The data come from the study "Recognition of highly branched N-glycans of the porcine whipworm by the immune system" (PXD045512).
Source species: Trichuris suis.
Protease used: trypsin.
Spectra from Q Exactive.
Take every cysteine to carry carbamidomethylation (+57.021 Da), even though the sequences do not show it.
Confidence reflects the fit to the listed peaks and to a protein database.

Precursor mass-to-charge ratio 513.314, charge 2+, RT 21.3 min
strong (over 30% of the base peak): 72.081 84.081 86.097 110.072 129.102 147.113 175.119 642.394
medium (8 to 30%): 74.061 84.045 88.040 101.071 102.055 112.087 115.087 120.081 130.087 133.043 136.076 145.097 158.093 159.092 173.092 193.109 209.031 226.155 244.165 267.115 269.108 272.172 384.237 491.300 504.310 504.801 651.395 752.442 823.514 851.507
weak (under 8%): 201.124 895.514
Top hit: INRPAVTVR
ID confidence: 0.99
Modified residues: none
Cleavages seen: 4 of 8
Organism: Trichuris suis
Neutral mass: 1024.613 Da
Order not fixed by the main ion series: I1-R3, P4-V6
Interpreted peaks: 86.097 = immonium L/I, 175.119 = y1, 642.394 = y6, 72.081 = immonium V, 504.801 = parent-NH3^2, 74.061 = immonium T, 384.237 = b3, 112.087 = immonium R-NH3, 158.093 = y1-NH3, 651.395 = b6, 823.514 = a8, 504.310 = parent-H2O^2, 752.442 = b7, 851.507 = b8, 895.514 = y8-NH3